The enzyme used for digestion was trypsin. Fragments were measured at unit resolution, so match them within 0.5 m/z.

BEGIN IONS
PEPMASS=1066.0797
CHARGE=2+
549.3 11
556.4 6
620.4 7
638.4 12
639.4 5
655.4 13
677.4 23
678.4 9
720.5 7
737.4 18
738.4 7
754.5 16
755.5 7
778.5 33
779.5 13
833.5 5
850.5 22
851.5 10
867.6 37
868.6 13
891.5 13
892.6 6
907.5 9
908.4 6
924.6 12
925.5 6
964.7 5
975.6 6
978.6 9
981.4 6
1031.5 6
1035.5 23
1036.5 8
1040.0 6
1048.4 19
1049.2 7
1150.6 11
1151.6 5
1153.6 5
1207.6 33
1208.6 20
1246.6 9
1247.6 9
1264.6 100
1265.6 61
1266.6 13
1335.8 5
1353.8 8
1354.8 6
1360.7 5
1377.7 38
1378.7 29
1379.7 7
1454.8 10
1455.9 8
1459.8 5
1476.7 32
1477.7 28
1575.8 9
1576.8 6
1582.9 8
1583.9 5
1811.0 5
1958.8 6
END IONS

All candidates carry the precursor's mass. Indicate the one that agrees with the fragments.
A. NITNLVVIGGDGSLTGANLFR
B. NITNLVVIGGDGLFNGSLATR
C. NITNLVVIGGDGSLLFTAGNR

Chosen: A (NITNLVVIGGDGSLTGANLFR). Counting the matched b and y ions gives 23 for A, 16 for B and 18 for C.

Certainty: 99%
Ion assignments: 549.3 (y4+) | 620.4 (y5+) | 677.4 (y6+) | 778.5 (y7+) | 891.5 (y8+) | 978.6 (y9+) | 1035.5 (y10+) | 1150.6 (y11+) | 1207.6 (y12+) | 1264.6 (y13+) | 1377.7 (y14+) | 1476.7 (y15+) | 1575.8 (y16+) | 556.4 (b5+) | 655.4 (b6+) | 754.5 (b7+) | 867.6 (b8+) | 924.6 (b9+) | 1153.6 (b12+) | 1353.8 (b14+) | 1454.8 (b15+) | 1582.9 (b17+) | 1246.6 (y13-H2O+) | 1247.6 (y13-NH3+) | 1360.7 (y14-NH3+) | 1459.8 (y15-NH3+) | 638.4 (b6-NH3+) | 737.4 (b7-NH3+) | 850.5 (b8-NH3+) | 907.5 (b9-NH3+) | 964.7 (b10-NH3+) | 1335.8 (b14-H2O+) | 639.4 (b6-NH3+ isotope) | 678.4 (y6+ isotope) | 738.4 (b7-NH3+ isotope) | 755.5 (b7+ isotope) | 779.5 (y7+ isotope) | 851.5 (b8-NH3+ isotope) | 868.6 (b8+ isotope) | 892.6 (y8+ isotope) | 908.4 (b9-NH3+ isotope) | 925.5 (b9+ isotope) | 1036.5 (y10+ isotope) | 1151.6 (y11+ isotope) | 1208.6 (y12+ isotope) | 1265.6 (y13+ isotope) | 1354.8 (b14+ isotope) | 1378.7 (y14+ isotope) | 1455.9 (b15+ isotope) | 1477.7 (y15+ isotope) | 1576.8 (y16+ isotope) | 1583.9 (b17+ isotope)